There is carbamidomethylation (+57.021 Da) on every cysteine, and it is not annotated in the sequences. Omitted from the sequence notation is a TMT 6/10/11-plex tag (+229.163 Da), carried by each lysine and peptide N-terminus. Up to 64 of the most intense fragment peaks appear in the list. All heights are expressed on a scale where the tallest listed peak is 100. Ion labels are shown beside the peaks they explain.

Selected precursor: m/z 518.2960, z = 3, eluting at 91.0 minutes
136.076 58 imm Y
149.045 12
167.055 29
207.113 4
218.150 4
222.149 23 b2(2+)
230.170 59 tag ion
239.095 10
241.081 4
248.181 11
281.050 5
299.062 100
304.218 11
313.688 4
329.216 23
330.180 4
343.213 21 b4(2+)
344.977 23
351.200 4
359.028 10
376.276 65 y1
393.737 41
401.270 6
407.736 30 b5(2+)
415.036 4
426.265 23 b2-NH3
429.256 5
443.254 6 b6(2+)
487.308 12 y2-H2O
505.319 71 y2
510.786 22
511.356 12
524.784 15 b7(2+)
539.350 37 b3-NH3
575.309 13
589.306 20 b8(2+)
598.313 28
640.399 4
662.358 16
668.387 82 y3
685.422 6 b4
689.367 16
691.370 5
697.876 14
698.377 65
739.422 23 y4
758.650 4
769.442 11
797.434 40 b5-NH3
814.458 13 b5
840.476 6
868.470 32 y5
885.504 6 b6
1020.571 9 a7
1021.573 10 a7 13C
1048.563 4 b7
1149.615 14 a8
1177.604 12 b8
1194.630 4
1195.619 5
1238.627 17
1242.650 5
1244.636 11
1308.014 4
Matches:
- GRLEEAYEK - 99%
Mods: only the fixed ones | Elemental formula: C63[13C]8H115N15[15N]2O21 | Error: -0.1 ppm | Matched intensity: 55% | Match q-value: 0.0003 | Protein match: Exocyst complex component 4 (EXOC4, Q96A65) | Residues: 45-53 | Neutral mass: 1551.866 Da | Order not shown by the fragments: G1-R2, L3-E4

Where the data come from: Sample species: Homo sapiens. Experimental condition: material: lung tissue; clinical group: never-smoker lung adenocarcinoma without EGFR or ALK alteration; extract: tryptic peptides, high-pH reversed-phase fraction, global proteome; fraction: 6. The proteins were cleaved with trypsin. Setup: Q Exactive, HCD.